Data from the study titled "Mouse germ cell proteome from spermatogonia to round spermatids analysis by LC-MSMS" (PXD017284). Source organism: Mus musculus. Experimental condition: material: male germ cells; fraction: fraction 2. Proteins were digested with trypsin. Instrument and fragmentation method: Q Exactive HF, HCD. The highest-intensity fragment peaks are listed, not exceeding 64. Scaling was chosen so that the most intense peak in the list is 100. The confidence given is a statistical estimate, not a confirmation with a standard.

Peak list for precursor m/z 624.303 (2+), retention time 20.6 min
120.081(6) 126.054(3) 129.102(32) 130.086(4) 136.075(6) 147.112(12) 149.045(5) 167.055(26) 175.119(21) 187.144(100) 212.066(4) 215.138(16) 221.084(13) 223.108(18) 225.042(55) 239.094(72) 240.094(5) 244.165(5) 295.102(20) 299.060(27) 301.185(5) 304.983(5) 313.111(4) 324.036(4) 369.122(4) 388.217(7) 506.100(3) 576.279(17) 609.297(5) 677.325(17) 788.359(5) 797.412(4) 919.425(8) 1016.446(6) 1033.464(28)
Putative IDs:
* TINNQTGMSGPK - very strong, 99%
Modified residues: none
Elemental formula: C50H86N16O19S
Bonds covered: 8 of 11
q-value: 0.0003
Source protein: Map kinase phosphatase-M A1 isoform (Dusp16, Q99MG6)
Measured neutral mass: 1246.591 Da
Explained peaks:
ion	m/z
y1-H2O	129.102
y1-NH3	130.086
y1	147.112
a2	187.144
b2	215.138
y2	244.165
y3	301.185
y4	388.217
y6	576.279
y7	677.325
y8-NH3	788.359
y9	919.425
y10-NH3	1016.446
y10	1033.464